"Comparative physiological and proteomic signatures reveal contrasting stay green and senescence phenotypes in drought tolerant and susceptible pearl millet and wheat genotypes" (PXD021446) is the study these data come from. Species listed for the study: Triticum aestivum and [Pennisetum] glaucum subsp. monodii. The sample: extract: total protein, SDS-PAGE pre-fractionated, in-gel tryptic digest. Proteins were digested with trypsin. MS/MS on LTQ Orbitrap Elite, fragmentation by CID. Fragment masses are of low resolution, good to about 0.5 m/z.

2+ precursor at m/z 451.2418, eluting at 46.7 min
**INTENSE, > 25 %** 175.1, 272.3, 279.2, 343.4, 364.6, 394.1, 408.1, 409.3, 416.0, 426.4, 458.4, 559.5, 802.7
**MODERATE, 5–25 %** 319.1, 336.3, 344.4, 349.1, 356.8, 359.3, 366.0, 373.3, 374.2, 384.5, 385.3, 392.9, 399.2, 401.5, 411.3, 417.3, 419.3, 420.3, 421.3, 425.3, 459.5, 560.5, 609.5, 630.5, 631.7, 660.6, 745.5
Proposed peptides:
- VGDATPSVR | 98%
Modifications: none
Theoretical neutral mass: 900.4665 Da
Share of listed intensity explained: 36%
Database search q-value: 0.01
Observed mass: 900.469 Da
Stretches of unproven order: P6-V8
Marked peaks: y1 = 175.1; b3 = 272.3; b4 or y3-H2O = 343.4; y7²⁺ = 373.3; b5-H2O = 426.4; y4 = 458.4; y4 iso1 = 459.5; y5 = 559.5; y5 iso1 = 560.5; y6 = 630.5; y7 = 745.5; y8 = 802.7